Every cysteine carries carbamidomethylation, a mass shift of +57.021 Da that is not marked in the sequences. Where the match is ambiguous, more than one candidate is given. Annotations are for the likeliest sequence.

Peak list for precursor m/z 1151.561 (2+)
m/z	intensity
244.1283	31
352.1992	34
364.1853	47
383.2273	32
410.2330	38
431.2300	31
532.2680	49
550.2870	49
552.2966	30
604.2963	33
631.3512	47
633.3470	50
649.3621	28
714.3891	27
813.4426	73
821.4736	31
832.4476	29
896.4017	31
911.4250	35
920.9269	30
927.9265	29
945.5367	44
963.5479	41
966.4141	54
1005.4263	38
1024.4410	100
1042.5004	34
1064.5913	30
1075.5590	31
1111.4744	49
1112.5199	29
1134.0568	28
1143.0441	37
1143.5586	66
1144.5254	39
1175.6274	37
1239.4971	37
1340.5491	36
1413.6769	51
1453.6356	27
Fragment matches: y8 966.4141; y11 1239.4971; y12 1340.5491; y13 1453.6356; b3 364.1853; b5 550.2870; b6 649.3621; y9-H2O 1005.4263; y17-H2O^2 911.4250; y19-H2O^2 1042.5004; b5-H2O 532.2680; b6-H2O 631.3512; parent-NH3^2 1143.0441
Call: SIYVSVSLLTESGSEM(+15.99)VEAER
Chance of being right: 0.90
Neutral mass: 2301.107 Da | Stretches of unproven order: S1-Y3, V4-S5, S7-L8, E11-G13, S14-R21

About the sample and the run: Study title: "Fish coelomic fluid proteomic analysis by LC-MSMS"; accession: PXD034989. Proteolysis: trypsin. MS instrument: timsTOF Pro.